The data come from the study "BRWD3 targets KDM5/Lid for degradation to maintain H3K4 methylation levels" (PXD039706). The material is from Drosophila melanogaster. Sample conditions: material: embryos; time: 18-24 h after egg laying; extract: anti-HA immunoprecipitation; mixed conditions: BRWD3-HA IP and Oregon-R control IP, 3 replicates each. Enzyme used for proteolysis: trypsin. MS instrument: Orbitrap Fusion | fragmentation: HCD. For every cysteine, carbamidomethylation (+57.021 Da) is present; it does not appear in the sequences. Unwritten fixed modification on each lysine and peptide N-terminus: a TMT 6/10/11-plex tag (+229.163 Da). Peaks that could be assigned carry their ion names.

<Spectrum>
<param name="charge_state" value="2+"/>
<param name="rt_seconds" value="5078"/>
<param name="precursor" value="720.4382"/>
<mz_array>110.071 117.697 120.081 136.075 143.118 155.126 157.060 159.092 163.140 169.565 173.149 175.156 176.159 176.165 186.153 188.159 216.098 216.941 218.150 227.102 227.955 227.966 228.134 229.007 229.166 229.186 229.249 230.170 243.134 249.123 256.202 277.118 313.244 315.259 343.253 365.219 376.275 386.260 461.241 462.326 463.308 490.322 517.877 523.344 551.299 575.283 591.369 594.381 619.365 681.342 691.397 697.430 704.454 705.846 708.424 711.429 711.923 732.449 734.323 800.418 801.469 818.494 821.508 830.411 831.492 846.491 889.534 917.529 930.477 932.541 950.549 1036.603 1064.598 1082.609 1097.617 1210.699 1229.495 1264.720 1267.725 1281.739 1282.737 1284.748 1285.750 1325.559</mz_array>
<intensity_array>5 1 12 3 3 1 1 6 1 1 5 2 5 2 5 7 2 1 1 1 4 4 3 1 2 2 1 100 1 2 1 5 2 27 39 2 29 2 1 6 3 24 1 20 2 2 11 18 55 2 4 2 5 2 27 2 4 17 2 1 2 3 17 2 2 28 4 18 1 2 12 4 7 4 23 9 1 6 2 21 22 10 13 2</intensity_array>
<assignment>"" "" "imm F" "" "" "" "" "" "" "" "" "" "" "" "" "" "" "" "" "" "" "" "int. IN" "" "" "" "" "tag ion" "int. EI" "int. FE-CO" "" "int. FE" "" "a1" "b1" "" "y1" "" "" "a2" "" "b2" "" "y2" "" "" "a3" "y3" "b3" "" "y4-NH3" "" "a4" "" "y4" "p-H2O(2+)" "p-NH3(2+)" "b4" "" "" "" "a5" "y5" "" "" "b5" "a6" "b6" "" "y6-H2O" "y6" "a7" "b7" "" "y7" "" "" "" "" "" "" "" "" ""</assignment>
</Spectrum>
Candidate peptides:
1. LFEINAFK (0.99)
Formula: C64[13C]8H112N12[15N]2O16
Calculated monoisotopic mass: 1438.8590 Da
Matched intensity: 74%
Cleavages seen: 7 of 7
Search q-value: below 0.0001
Source protein: Uridine 5'-monophosphate synthase (r-l, Q01637)
Protein positions: 16-23
Precursor neutral mass: 1438.862 Da
Stretches of unproven order: none